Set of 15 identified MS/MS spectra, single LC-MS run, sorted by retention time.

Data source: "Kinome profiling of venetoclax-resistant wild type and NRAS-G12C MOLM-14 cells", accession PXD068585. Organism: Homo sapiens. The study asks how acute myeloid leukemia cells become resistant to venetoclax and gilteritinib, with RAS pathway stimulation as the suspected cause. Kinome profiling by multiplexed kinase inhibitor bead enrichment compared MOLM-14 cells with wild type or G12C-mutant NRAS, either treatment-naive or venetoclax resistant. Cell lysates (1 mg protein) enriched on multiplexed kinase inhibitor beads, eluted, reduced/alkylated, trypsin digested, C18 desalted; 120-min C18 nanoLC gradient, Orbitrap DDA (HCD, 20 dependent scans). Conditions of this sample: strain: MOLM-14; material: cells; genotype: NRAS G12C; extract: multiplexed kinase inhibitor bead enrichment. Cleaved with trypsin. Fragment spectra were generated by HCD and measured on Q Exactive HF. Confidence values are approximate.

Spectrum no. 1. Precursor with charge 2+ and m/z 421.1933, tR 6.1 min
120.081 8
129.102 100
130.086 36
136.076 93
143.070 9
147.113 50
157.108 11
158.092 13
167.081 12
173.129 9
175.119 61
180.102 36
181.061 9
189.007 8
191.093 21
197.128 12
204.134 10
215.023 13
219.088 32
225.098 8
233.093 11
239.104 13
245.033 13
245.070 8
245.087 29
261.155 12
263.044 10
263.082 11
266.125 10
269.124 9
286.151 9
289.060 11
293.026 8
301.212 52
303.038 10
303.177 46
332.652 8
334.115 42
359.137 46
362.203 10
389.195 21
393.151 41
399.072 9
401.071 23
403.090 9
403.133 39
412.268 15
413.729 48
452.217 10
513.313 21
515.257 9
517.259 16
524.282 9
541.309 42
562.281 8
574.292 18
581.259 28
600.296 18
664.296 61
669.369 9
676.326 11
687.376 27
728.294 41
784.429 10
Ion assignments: y1 +K (147.11), y4 +M[Oxidation]SA (452.22), y5 +E (581.26), y6 +M[Oxidation] (728.29), y1-H2O (129.10), y1-NH3 (130.09), y5-CH4SO (517.26), y6-CH4SO (664.30), b2-CH4SO (197.13), p-CH4SO 2+ (389.20)
Top hit: IM[Oxidation]EM[Oxidation]SAK
Certainty: strong
Also possible: nothing close

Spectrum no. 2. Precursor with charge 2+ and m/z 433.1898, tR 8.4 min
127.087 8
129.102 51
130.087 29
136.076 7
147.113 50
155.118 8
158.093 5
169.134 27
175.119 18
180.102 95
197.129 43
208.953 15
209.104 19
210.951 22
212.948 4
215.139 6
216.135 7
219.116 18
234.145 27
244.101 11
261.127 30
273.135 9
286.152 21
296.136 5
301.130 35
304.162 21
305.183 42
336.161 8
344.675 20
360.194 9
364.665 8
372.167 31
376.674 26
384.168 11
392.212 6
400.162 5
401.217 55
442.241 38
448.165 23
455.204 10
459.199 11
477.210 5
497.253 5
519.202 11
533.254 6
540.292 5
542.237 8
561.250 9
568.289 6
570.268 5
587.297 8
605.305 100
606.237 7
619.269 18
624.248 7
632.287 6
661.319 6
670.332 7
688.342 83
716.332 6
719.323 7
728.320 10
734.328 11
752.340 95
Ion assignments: y1 +R (175.12), y2 +E (304.16), y5 +AED (619.27), y1-NH3 (158.09), y2-H2O (286.15), y5-H2O 2+ (301.13), a2 (219.12)
Top hit: M[Oxidation]VAEDER
Certainty: strong
Also possible: nothing close
Likely co-fragmented peptide: IM[Oxidation]YHASK [z=2] - y1 (147.11), y2 (234.15), b2 (261.13), y3 (305.18), y4 (442.24), b4 (561.25), y5 (605.31), b5 (632.29), b6 (719.32), y6 (752.34)

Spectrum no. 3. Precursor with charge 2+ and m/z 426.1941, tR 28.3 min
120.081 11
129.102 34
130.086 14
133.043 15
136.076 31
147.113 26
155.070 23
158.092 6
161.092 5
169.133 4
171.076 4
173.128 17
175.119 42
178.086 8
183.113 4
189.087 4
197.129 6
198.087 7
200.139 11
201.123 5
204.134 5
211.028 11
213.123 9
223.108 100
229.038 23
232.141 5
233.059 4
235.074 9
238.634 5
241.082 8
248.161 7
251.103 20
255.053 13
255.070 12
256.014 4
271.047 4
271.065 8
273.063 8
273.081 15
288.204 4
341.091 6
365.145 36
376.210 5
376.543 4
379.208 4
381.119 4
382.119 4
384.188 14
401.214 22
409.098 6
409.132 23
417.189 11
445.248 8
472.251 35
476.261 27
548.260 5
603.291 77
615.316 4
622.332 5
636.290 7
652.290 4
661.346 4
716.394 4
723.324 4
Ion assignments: y1 +R (175.12), y2 +G (232.14), y3 +F (379.21), y4 +P (476.26), y4 2+ (238.63), y5 +C[Carbamidomethyl] (636.29), y6 +S (723.32), y1-NH3 (158.09), b2-H2O (198.09), p-H2O 2+ (417.19), Imm-F (120.08), Imm-C(cam) (133.04)
Top hit: QSC[Carbamidomethyl]PFGR
Certainty: strong
Also possible: nothing close

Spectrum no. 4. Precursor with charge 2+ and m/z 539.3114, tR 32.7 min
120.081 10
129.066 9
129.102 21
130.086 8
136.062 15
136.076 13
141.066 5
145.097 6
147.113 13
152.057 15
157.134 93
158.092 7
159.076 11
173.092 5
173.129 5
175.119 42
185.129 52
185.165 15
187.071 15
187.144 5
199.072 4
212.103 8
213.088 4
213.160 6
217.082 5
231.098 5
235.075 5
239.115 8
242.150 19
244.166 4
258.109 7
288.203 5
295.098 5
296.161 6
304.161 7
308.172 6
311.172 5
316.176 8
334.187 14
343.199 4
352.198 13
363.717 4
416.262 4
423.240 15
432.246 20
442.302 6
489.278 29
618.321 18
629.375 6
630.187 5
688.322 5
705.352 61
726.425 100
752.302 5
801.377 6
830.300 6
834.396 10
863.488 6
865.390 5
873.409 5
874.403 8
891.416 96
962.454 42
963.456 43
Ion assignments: y1 +R (175.12), y4 +VAA (416.26), y6 +NV (629.38), y7 +P (726.43), y7 2+ (363.72), y8 +H (863.49), y8 2+ (432.25), b3 +LTH (352.20), y1-NH3 (158.09), b3-H2O (334.19), a2 (187.14), PNV internal (311.17)
Top hit: LTHPNVVAAR
Certainty: very strong
Also possible: nothing close
Likely co-fragmented peptide: LAGESESNLR [z=2] - b2 (185.13), b3 (242.15), y2 (288.20), y4 (489.28), y5 (618.32), y6 (705.35), y7 (834.40), y8 (891.42), y9 (962.45)

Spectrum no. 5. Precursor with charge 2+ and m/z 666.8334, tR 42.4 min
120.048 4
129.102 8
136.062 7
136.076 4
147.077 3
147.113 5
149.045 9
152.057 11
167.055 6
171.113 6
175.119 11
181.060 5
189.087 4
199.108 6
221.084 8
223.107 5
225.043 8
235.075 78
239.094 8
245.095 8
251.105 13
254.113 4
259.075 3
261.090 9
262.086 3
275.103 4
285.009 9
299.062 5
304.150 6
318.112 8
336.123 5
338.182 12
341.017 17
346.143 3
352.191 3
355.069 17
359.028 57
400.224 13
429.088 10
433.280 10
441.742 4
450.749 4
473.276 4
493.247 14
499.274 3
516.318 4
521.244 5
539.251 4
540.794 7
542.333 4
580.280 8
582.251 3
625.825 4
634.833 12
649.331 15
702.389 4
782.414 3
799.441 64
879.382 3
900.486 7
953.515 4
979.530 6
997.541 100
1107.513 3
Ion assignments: y1 +R (175.12), y7 (702.39), y8 +P (799.44), y8 2+ (400.22), y9 +T (900.49), y9 2+ (450.75), y10 +P (997.54), y10 2+ (499.27), b2 +ST (189.09), b3 +M[Oxidation] (336.12), y8-NH3 (782.41), y9-H2O 2+ (441.74), y10-H2O (979.53), b3-H2O (318.11), p-CH4SO 2+ (634.83), TM[Oxidation]P internal (346.14)
Top hit: STM[Oxidation]PTPGNTAALR
Certainty: very strong
Also possible: nothing close

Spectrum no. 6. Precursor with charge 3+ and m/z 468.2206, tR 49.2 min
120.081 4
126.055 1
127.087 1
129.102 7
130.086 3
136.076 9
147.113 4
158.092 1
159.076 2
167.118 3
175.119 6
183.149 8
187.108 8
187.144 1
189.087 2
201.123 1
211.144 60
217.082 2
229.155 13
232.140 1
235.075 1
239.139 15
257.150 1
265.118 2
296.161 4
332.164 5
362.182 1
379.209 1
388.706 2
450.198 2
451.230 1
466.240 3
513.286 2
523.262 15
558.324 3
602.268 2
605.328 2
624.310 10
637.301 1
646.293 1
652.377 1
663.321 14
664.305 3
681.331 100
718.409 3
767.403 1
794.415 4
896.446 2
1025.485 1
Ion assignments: y1 +R (175.12), y5 (652.38), y6 +D (767.40), y7 +E (896.45), y8 +E (1025.49), y1-NH3 (158.09), a2 (187.11), Imm-Y (136.08)
Top hit: DVYEEDSYVKR
Certainty: strong
Also possible: nothing close

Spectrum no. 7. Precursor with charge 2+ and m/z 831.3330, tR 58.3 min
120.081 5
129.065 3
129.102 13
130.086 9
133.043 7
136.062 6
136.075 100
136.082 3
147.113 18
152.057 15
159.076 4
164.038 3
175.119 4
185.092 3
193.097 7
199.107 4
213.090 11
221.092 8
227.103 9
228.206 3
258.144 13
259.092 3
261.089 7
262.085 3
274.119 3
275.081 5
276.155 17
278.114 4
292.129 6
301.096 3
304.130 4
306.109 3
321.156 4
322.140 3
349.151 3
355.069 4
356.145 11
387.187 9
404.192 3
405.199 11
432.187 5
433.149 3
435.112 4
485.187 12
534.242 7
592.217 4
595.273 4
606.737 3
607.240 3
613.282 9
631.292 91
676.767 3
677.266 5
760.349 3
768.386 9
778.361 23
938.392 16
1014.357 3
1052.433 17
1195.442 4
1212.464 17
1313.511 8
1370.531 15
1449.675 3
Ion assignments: y1 +K (147.11), y2 +E (276.16), y3 +E (405.20), y4 +E (534.24), y5 +P (631.29), y6 +F (778.36), y7 +C[Carbamidomethyl] (938.39), y8 +N (1052.43), y9 +C[Carbamidomethyl] (1212.46), y9 2+ (606.74), y10 +T (1313.51), y11 +G (1370.53), b2 +AG (129.07), b3 +Y (292.13), b4 +G (349.15), y1-H2O (129.10), y1-NH3 (130.09), y2-H2O (258.14), y3-H2O (387.19), y5-H2O (613.28), y6-H2O (760.35), y9-NH3 (1195.44), y11-H2O 2+ (676.77), b3-H2O (274.12), b5-H2O (432.19), b6-H2O (592.22), a4 (321.16), GT internal (159.08), GY-CO internal (193.10), PE-CO internal (199.11), GY internal (221.09), PE internal (227.10), EE internal (259.09), TC[Carbamidomethyl] internal (262.09), C[Carbamidomethyl]N internal (275.08), GYG internal (278.11), YGT-H2O internal (304.13), YGT internal (322.14), PEE internal (356.15), GTC[Carbamidomethyl]N internal (433.15), C[Carbamidomethyl]NC[Carbamidomethyl] internal (435.11), PEEE internal (485.19), Imm-F (120.08), Imm-C(cam) (133.04), Imm-Y (136.08), y9 2+ 13C (607.24), y11-H2O 2+ 13C (677.27)
Top hit: AGYGTC[Carbamidomethyl]NC[Carbamidomethyl]FPEEEK
Certainty: very strong
Also possible: nothing close

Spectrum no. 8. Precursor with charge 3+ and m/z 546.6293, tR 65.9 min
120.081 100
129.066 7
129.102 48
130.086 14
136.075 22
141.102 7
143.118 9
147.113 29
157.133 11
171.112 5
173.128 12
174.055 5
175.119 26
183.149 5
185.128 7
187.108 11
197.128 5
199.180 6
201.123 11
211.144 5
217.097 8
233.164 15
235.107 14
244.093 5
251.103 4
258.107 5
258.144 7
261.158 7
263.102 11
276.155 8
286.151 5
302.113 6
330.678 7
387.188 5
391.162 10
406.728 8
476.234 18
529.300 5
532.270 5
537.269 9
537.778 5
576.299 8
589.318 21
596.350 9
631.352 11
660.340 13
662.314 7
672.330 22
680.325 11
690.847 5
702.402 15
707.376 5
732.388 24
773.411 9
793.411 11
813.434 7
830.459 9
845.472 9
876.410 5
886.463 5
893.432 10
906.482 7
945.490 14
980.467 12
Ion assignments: y1 +K (147.11), y5 (576.30), y7 +GV (732.39), y8 +I (845.47), b6 (680.33), b7 +I (793.41), b12 2+ (660.34), y1-H2O (129.10), y1-NH3 (130.09), y2-NH3 (201.12), b6-H2O (662.31), Imm-Y (136.08)
Top hit: KTEGYTIIGVEQTAK
Certainty: strong
Also possible: nothing close
Likely co-fragmented peptide: FDQLLAEEK [z=2] - b2 (263.10), y2 (276.16), b3 (391.16), y4 (476.23), y5 (589.32), y6 (702.40), y7 (830.46), y8 (945.49)

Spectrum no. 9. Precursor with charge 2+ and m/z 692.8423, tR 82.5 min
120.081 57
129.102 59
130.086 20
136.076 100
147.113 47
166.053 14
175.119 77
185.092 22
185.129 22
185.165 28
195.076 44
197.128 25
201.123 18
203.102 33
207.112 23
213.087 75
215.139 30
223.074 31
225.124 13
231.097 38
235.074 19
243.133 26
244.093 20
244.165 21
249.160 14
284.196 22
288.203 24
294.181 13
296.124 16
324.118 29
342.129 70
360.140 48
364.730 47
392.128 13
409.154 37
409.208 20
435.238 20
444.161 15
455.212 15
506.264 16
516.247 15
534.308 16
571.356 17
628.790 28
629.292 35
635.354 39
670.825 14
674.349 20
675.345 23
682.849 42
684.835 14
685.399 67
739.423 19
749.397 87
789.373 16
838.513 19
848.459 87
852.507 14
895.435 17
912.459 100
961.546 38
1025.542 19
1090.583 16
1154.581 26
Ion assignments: y1 +R (175.12), y2 +L (288.20), y3 +M[Oxidation] (435.24), y4 +V (534.31), y5 +T (635.35), y6 +N (749.40), y7 +Y (912.46), y8 +L (1025.54), y9 +E (1154.58), b2 +ET (231.10), b3 +E (360.14), y5-CH4SO (571.36), y6-CH4SO (685.40), y7-CH4SO (848.46), y7-NH3 (895.44), y8-CH4SO (961.55), y9-CH4SO (1090.58), b2-H2O (213.09), b3-H2O (342.13), b4-H2O (455.21), a2 (203.10), Imm-Y (136.08)
Top hit: ETELYNTVM[Oxidation]LR
Certainty: very strong
Also possible: nothing close

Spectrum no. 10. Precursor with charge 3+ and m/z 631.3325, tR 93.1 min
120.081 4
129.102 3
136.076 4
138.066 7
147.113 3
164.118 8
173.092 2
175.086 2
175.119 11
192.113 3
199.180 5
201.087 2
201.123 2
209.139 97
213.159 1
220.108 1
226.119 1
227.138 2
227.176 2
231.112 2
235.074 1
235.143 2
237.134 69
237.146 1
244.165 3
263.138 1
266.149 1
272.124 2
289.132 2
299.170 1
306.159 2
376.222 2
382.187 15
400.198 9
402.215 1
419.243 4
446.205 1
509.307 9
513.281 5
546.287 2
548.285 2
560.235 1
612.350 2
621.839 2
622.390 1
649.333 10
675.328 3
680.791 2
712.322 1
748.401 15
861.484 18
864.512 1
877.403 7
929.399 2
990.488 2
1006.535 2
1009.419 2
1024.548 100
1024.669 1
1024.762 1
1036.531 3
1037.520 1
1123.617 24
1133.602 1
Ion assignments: y1 +K (147.11), y2 +P (244.17), y5 +PPA (509.31), y6 +L (622.39), y8 +EL (864.51), b3 +VAQ (299.17), b4 +M[Oxidation] (446.21), b8 (929.40), y1-H2O (129.10), y2-NH3 (227.14)
Top hit: VAQM[Oxidation]PQEEVELLPPAPK
Certainty: strong
Also possible: nothing close
Likely co-fragmented peptide: HVYLVTELMR [z=2] - y1 (175.12), b2 (237.13), y2 (306.16), b3 (400.20), y3 (419.24), b4 (513.28), y4 (548.29), b5 (612.35), y5 (649.33), y6 (748.40), y7 (861.48), y8 (1024.55), y9 (1123.62)

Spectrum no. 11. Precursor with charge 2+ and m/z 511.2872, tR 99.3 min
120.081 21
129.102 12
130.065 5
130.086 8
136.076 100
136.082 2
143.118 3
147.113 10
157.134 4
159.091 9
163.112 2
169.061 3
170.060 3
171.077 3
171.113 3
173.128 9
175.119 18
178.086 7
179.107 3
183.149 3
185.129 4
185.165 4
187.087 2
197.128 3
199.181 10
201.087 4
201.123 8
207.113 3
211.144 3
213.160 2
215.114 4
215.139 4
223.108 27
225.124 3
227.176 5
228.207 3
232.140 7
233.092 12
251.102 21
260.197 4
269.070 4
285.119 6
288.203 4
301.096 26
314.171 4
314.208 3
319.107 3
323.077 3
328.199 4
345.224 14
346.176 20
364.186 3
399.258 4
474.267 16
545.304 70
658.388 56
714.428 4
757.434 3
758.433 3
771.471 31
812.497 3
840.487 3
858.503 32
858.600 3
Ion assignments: y1 +R (175.12), y2 +G (232.14), y3 +I (345.22), y4 +E (474.27), y5 +A (545.30), y6 +L (658.39), y7 +L (771.47), y8 +S (858.50), b2 +YS (251.10), b3 +L (364.19), y2-NH3 (215.11), y3-NH3 (328.20), y8-H2O (840.49), b2-H2O (233.09), b3-H2O (346.18), a2 (223.11), IG-CO internal (143.12), LA-CO internal (157.13), IG internal (171.11), SL-CO internal (173.13), LA internal (185.13), LL-CO internal (199.18), AE internal (201.09), SL internal (201.12), LL internal (227.18), LAE internal (314.17), SLL internal (314.21), Imm-Y (136.08)
Top hit: YSLLAEIGR
Certainty: very strong
Also possible: nothing close

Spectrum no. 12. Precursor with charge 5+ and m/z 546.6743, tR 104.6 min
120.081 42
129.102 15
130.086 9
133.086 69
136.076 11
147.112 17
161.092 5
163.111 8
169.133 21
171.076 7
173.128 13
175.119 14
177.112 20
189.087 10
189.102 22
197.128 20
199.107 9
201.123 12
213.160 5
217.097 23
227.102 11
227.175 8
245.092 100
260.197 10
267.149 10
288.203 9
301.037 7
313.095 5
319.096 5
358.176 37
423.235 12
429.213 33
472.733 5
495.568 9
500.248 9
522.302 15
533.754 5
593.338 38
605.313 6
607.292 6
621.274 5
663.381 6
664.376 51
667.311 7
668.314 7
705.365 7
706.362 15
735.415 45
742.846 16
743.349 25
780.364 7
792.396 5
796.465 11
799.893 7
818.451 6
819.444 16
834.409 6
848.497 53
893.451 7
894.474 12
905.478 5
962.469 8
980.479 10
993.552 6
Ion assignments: y1 +K (147.11), y2 +I (260.20), y5 +TED (605.31), y6 +T (706.36), y7 +I (819.44), b9 2+ (533.75), b10 2+ +F (607.29), b13 2+ +VGD (742.85), b13 3+ (495.57), y1-H2O (129.10), y1-NH3 (130.09), b2-NH3 (227.10), Imm-F (120.08), b13 2+ 13C (743.35)
Top hit: KDTSNHFHVFVGDLSPEITTEDIK
Certainty: strong
Also possible: nothing close

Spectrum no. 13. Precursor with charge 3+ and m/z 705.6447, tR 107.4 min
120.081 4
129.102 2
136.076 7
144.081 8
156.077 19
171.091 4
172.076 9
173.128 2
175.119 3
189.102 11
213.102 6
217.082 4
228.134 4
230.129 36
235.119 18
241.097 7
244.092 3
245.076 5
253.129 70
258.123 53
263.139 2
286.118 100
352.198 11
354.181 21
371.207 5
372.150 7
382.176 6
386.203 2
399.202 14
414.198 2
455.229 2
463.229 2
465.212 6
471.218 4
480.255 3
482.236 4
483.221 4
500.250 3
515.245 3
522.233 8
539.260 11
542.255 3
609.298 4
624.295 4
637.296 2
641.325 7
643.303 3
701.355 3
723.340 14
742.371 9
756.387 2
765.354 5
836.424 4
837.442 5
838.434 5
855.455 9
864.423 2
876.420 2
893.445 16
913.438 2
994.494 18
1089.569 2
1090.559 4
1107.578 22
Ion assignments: y1 +R (175.12), y5 (637.30), y6 +Q (765.35), y7 +V (864.42), b2 +DE (245.08), y6-CH4SO (701.36), a2 (217.08), Imm-Y (136.08)
Top hit: DEYDDLSDLNAVQM[Oxidation]ESVR
Certainty: strong
Also possible: nothing close

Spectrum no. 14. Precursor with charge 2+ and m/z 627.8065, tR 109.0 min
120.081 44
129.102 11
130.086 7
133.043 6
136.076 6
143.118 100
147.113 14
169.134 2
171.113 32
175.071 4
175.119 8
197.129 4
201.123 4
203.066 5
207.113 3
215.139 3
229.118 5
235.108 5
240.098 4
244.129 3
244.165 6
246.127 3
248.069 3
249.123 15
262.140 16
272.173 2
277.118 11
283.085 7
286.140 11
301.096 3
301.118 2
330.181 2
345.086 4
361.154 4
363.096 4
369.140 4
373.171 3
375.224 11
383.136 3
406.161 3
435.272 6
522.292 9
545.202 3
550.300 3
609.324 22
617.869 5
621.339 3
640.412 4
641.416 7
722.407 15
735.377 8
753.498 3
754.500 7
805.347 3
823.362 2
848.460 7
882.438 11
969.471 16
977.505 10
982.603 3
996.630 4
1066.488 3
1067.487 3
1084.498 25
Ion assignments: y1 +K (147.11), y2 +D (262.14), y3 +L (375.22), y4 +F (522.29), y5 +S (609.32), y6 +L (722.41), y7 +C[Carbamidomethyl] (882.44), y8 +S (969.47), y9 +D (1084.50), b2 +GL (171.11), b3 +D (286.14), b4 +S (373.17), y1-H2O (129.10), y1-NH3 (130.09), y2-H2O (244.13), y9-H2O (1066.49), a2 (143.12), DS-CO internal (175.07), LS internal (201.12), DS internal (203.07), SF-CO internal (207.11), LD internal (229.12), SF internal (235.11), SC[Carbamidomethyl] internal (248.07), DSC[Carbamidomethyl]-H2O internal (345.09), SC[Carbamidomethyl]L internal (361.15), DSC[Carbamidomethyl] internal (363.10), Imm-F (120.08), Imm-C(cam) (133.04), y9-H2O 13C (1067.49)
Top hit: GLDSC[Carbamidomethyl]LSFLDK
Certainty: very strong
Also possible: nothing close
Likely co-fragmented peptide: FEELNADLFR [z=2] - y1 (175.12), b2 (277.12), b3 (406.16), y3 (435.27), y4 (550.30), y5 (621.34), y6 (735.38), y7 (848.46), y8 (977.51)

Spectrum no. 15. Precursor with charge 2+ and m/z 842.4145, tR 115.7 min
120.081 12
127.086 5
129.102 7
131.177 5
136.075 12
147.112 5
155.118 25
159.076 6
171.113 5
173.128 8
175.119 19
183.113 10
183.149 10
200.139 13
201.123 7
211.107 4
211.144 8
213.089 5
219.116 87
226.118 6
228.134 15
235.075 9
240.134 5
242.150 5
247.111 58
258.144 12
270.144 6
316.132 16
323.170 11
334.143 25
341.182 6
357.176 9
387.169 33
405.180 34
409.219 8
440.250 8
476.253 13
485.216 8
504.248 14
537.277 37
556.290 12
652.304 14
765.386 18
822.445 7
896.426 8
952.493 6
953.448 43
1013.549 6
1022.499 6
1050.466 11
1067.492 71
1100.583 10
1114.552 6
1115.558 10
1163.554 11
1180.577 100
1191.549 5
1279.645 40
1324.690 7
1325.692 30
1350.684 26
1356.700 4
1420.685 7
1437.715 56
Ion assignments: y1 +R (175.12), y3 +SF (409.22), y4 +Q (537.28), y5 +D (652.30), y6 +L (765.39), y7 +M (896.43), y8 +G (953.45), y9 +N (1067.49), y10 +L (1180.58), y11 +V (1279.65), y12 +A (1350.68), y13 +S (1437.72), b2 +M[Oxidation]V (247.11), b3 +S (334.14), b4 +A (405.18), b5 +V (504.25), y9-NH3 (1050.47), y10-NH3 (1163.55), y13-NH3 (1420.69), b2-CH4SO (183.11), b3-CH4SO (270.14), b3-H2O (316.13), b4-CH4SO (341.18), b4-H2O (387.17), b5-CH4SO (440.25), a2 (219.12), a5 (476.25), SA internal (159.08), AV internal (171.11), LN-CO internal (200.14), LN internal (228.13), VSA-H2O internal (240.13), VSA internal (258.14), LDQ internal (357.18), Imm-F (120.08)
Top hit: M[Oxidation]VSAVLNGMLDQSFR
Certainty: very strong
Also possible: nothing close